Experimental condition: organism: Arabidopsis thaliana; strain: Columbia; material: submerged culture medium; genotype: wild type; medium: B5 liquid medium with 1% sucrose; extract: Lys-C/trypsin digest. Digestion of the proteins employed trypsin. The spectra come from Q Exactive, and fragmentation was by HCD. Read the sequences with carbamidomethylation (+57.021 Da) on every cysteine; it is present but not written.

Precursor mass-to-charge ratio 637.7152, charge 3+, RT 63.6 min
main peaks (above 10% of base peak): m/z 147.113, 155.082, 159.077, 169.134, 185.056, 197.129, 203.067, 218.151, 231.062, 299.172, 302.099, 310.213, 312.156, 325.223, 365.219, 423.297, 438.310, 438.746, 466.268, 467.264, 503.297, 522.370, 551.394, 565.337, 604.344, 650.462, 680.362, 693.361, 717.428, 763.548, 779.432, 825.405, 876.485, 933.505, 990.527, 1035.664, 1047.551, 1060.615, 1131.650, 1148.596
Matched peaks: 147.113 is y1, 155.082 is internal GP, 159.077 is internal TG, 169.134 is internal PV-CO, 197.129 is internal PV, 218.151 is y2, 310.213 is internal PVI, 312.156 is internal PVD, 325.223 is b3, 365.219 is y3, 423.297 is internal PVIL, 438.310 is b4, 438.746 is y8^2, 466.268 is y4, 522.370 is internal PVILV, 551.394 is b5, 565.337 is y5, 650.462 is b6, 680.362 is y6, 763.548 is b7, 779.432 is y7, 876.485 is y8, 933.505 is y9, 990.527 is y10, 1035.664 is b11, 1047.551 is y11, 1148.596 is y12
Best match: KPVILVLTGGGPVDVTFAK
ID confidence: 99%
Error: -0.2 ppm; Bonds covered: 16 of 18; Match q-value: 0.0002